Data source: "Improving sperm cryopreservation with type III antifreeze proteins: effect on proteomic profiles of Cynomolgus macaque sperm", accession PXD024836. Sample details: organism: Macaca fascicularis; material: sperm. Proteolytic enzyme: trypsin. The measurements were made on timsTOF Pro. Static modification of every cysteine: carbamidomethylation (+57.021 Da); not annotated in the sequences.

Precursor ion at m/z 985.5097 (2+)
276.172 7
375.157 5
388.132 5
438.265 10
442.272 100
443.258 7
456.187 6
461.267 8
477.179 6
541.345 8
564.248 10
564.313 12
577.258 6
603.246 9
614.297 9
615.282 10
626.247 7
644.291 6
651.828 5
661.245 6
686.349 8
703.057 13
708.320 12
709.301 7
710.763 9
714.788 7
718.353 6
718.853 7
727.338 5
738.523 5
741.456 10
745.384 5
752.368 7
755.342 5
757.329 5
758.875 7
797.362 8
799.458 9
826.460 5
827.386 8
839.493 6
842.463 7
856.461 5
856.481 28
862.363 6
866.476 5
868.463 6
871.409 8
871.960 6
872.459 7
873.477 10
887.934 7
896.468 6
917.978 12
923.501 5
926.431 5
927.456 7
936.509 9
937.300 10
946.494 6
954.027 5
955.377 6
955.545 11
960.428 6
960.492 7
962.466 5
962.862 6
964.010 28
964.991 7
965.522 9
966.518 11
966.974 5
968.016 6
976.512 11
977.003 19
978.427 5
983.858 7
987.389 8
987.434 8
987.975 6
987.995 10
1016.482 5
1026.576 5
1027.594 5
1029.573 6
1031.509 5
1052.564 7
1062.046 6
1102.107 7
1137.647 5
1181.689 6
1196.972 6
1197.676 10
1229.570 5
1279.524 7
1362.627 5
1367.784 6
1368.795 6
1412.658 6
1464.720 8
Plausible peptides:
* EPM(ox)QTGIK(carb)AVDSLVPIGR, probability 45%
* EPM(ox)QTGLK(carb)AVDSLVPIGR, probability 45%
Leucine and isoleucine cannot be told apart here.
Neutral mass: 1969.005 Da
Labelled peaks for the leading candidate:
mz,ion
442.272,y4
541.345,y5
741.456,y7
856.481,y8
955.545,y9
1026.576,y10
1197.676,y11
1367.784,y13
872.459,y16(2+)
603.246,b5
1229.570,b11
615.282,b11(2+)
755.342,b7-H2O
926.431,b8-H2O
1412.658,b13-NH3
976.512,precursor-H2O(2+)
977.003,precursor-NH3(2+)
443.258,int TGIK(carb)
1368.795,y13 iso1